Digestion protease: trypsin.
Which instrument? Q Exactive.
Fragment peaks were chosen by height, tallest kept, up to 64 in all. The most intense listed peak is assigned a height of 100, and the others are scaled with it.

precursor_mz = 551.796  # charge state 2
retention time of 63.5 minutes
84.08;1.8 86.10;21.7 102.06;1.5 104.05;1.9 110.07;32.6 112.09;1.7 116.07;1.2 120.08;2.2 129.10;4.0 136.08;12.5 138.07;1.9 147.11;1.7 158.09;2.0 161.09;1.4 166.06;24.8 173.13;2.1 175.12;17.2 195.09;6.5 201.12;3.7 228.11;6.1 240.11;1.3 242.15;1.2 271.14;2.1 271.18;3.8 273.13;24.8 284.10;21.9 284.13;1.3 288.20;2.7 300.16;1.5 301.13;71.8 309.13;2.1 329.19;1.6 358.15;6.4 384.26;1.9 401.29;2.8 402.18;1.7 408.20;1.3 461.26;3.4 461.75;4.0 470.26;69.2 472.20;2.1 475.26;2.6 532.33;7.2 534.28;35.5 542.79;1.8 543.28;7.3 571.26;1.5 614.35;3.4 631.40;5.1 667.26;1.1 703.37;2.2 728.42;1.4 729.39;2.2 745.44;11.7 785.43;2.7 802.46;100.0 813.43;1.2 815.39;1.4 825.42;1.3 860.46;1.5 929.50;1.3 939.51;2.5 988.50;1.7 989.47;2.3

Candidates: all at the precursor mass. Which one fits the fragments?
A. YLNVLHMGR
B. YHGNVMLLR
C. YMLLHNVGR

Option B, YHGNVMLLR. Matches among the b and y ions: 3 for A, 15 for B and 4 for C.

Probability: 99%
Labelled peaks: 802.46 y7, 301.13 b2, 470.26 y8 2+, 110.07 H immonium, 273.13 a2, 86.10 L/I immonium, 175.12 y1, 136.08 Y immonium, 745.44 y6, 543.28 p-NH3 2+, 532.33 y4, 195.09 internal HG, 358.15 b3, 631.40 y5, 461.75 y8-NH3 2+, 271.18 y2-NH3, 401.29 y3, 785.43 y7-NH3, 288.20 y2, 939.51 y8, 271.14 internal GNV, 472.20 b4, 309.13 internal HGN, 158.09 y1-NH3, 384.26 y3-NH3, 104.05 M immonium, 542.79 p-H2O 2+, 112.09 R-NH3 immonium, 402.18 internal GNVM, 571.26 b5, 815.39 b7, 408.20 b7 2+